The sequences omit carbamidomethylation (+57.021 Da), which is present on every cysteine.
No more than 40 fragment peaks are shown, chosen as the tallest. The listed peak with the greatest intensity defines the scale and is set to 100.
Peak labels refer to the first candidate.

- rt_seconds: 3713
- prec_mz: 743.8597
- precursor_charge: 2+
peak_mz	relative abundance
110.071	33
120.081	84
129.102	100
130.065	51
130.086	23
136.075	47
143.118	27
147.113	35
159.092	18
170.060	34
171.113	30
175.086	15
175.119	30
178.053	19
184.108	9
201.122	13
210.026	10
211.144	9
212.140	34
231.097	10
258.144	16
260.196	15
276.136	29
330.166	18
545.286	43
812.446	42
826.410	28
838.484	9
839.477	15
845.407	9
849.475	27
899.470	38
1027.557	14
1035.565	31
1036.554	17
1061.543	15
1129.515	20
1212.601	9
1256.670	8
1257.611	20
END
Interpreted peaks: 175.119: y1 +R, 545.286: y4 +PCL, 812.446: y7 +PAV, 899.470: y8 +S, 1257.611: y11 +DGW, 159.092: imm(W)
What it could be:
#1 TQDGWSPAVPCLR: 0.90
Precursor error: +0.9 ppm | Bond coverage: 5 of 12 | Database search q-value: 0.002 | Source protein: Complement factor H (CFH, P08603) | Protein positions: 375-387 | Organism: Homo sapiens | Observed mass: 1485.705 Da

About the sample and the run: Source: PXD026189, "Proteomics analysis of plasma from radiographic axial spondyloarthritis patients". The sample was prepared from Homo sapiens. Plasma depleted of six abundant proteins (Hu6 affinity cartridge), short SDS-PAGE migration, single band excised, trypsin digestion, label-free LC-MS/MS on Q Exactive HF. Experimental condition: material: depleted plasma; time: baseline; treatment: none (pre-treatment); clinical group: axial spondyloarthritis, non-responder. The enzyme used for digestion was trypsin. Instrument of acquisition: Q Exactive HF.